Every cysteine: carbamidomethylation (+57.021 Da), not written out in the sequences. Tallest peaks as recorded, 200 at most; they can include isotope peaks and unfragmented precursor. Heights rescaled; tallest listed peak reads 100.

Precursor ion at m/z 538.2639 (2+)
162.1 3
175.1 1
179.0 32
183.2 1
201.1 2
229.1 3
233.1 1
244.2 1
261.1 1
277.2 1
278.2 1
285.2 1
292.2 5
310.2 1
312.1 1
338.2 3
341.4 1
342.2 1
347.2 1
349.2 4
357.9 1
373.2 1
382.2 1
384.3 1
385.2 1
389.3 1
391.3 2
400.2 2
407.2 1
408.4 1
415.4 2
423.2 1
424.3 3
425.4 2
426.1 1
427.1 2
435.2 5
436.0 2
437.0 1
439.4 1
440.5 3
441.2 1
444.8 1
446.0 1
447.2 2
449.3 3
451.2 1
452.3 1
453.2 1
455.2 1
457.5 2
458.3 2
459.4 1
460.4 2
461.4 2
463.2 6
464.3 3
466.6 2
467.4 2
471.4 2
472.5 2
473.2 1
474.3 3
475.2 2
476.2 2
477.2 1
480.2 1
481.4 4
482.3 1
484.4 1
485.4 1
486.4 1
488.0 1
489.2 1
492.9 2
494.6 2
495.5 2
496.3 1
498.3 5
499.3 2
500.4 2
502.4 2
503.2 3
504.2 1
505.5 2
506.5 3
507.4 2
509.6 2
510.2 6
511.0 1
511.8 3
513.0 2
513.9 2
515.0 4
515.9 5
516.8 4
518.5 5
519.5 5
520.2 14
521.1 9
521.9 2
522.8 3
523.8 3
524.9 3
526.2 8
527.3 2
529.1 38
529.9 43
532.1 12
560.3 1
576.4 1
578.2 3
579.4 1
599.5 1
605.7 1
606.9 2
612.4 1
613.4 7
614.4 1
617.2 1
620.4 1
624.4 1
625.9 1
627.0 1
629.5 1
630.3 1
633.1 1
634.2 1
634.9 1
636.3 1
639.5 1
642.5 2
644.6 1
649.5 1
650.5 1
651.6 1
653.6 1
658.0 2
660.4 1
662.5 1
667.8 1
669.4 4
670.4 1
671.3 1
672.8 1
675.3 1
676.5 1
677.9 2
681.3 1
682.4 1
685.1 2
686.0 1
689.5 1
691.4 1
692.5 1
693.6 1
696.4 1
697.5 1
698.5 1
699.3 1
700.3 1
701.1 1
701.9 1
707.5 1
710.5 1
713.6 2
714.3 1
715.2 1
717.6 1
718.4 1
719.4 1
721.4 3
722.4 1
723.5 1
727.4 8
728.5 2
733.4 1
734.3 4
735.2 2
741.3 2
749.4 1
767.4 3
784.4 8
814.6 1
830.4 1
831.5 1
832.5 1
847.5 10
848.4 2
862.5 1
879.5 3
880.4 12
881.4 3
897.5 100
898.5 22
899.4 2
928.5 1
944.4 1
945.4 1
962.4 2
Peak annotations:
* 897.5 = b8
* 529.1 = precursor-H2O++
* 179.0 = y1
* 898.5 = b8 iso1
* 880.4 = b8-NH3
* 847.5 = y7
* 727.4 = b6
* 784.4 = b7
* 613.4 = b5
* 463.2 = y4
* 292.2 = y2
* 498.3 = b4
* 734.3 = y6
* 349.2 = y3
* 879.5 = b8-H2O
* 229.1 = b2
* 881.4 = b8-NH3 iso1
* 767.4 = b7-NH3
* 578.2 = y5
* 728.5 = b6 iso1
* 848.4 = y7 iso1
* 735.2 = y6 iso1
* 499.3 = b4 iso1
* 614.4 = b5 iso1
* 579.4 = y5 iso1
Possible peptides:
#1 LDLRDNGLC (prob. 99%)
Modifications: only the fixed ones
Monoisotopic mass: 1074.5128 Da
Share of listed intensity explained: 44%
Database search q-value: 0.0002

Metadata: Sample details: run type: standard; material: synthetic tryptic peptide pool. Instrument used: Orbitrap Fusion ETD. Fragmentation used: CID. Fragments were measured at unit resolution, so match them within 0.5 m/z. Origin: chemical peptide synthesis.